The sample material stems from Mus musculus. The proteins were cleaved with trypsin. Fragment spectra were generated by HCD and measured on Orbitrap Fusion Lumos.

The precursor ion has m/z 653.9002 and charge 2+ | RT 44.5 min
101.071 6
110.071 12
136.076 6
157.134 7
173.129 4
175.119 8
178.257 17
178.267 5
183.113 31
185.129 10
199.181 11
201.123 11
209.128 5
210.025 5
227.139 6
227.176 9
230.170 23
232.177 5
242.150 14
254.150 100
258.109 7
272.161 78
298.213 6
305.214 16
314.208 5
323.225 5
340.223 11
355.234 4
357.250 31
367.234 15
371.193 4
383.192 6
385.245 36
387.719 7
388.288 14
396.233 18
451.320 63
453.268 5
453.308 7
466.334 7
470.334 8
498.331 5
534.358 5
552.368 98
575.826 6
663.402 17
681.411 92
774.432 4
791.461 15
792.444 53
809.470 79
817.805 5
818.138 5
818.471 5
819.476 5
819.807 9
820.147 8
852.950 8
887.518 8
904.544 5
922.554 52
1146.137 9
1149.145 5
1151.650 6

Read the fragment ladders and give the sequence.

Given a precursor m/z of 653.9002 and a charge of 2+, the neutral mass equals 1305.786 Da.

y ladder as read from the C-terminus, with water plus a proton (19.018) as the base:
y1 451.320: +432.302 = K(+304.21)
y2 552.368: +101.048 = T
y3 681.411: +129.043 = E
y4 809.470: +128.059 = Q
y5 922.554: +113.084 = L/I
What is left from the last y ion to MH+: 384.24 = a gap that this step does not resolve

b ladder from the N-terminus, baseline proton = 1.007:
b2 201.123: +200.116 = perhaps L/I + S, or T + V (order unknown)
b3 272.161: +71.038 = A
b4 385.245: +113.084 = L/I
b5 498.331: +113.086 = L/I

What the steps support is (200.116 Da)ALLQETK[+304.2071]; they leave the rest open. L = Leu or Ile.

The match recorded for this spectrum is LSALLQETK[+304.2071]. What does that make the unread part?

- LS: calculated 200.116, observed 200.116
Whole peptide: calculated 1305.783 Da, measured 1305.786.

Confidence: 0.99
Explained peaks: 101.071 imm(Q), 157.134 int(AL-CO), 173.129 a_2, 183.113 b_2-H2O, 185.129 int(AL), 199.181 int(LL-CO), 201.123 b_2, 227.176 int(LL), 242.150 int(LQ), 254.150 b_3-H2O, 258.109 int(QE), 272.161 b_3, 298.213 int(ALL), 305.214 cleaved tag, 355.234 int(LLQ), 357.250 a_4, 367.234 b_4-H2O, 371.193 int(LQE), 385.245 b_4, 396.233 y_4-H2O++, 451.320 y_1, 453.268 y_5-NH3++, 470.334 a_5, 498.331 b_5, 534.358 y_2-H2O, 552.368 y_2, 663.402 y_3-H2O, 681.411 y_3, 791.461 y_4-H2O, 792.444 y_4-NH3, 809.470 y_4, 904.544 y_5-H2O, 922.554 y_5